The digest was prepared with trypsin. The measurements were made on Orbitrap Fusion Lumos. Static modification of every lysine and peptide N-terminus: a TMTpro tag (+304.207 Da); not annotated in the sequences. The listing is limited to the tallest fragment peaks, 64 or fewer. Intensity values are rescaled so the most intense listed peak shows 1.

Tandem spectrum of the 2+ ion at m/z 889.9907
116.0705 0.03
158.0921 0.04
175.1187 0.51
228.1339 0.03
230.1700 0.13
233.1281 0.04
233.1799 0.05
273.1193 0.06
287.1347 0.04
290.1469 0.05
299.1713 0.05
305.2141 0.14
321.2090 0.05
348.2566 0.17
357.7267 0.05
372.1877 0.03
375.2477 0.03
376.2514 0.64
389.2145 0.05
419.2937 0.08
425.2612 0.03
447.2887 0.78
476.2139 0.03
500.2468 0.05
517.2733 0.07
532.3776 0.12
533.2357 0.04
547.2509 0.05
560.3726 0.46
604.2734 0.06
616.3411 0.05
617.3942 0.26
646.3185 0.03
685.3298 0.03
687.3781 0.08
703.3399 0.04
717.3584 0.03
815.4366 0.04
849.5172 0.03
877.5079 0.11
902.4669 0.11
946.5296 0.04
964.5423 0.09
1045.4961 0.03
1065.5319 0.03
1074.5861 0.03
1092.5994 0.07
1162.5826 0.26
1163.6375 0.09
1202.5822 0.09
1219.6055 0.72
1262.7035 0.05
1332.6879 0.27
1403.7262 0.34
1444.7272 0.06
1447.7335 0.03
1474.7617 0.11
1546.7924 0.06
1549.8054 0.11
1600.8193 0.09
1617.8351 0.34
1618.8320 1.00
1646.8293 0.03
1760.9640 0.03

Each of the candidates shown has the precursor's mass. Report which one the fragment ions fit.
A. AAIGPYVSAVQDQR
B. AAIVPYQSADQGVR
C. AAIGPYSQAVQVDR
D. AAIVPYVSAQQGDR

Final answer: C, AAIGPYSQAVQVDR.

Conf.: near certain, 99%
Matched peaks:
158.0921  y1-NH3
175.1187  y1
228.1339  internal VQ
273.1193  y2-NH3
287.1347  internal SQA
290.1469  y2
299.1713  internal QAV
305.2141  whole tag
348.2566  a1
372.1877  y3-NH3
376.2514  b1
389.2145  y3
419.2937  a2
447.2887  b2
476.2139  internal PYSQ
500.2468  y4-NH3
517.2733  y4
532.3776  a3
547.2509  internal PYSQA
560.3726  b3
616.3411  y5
617.3942  b4
646.3185  internal PYSQAV
687.3781  y6
815.4366  y7
849.5172  a6
877.5079  b6
902.4669  y8
946.5296  b7-H2O
964.5423  b7
1065.5319  y9
1074.5861  b8-H2O
1092.5994  b8
1162.5826  y10
1163.6375  b9
1202.5822  y11-NH3
1219.6055  y11
1262.7035  b10
1332.6879  y12
1403.7262  y13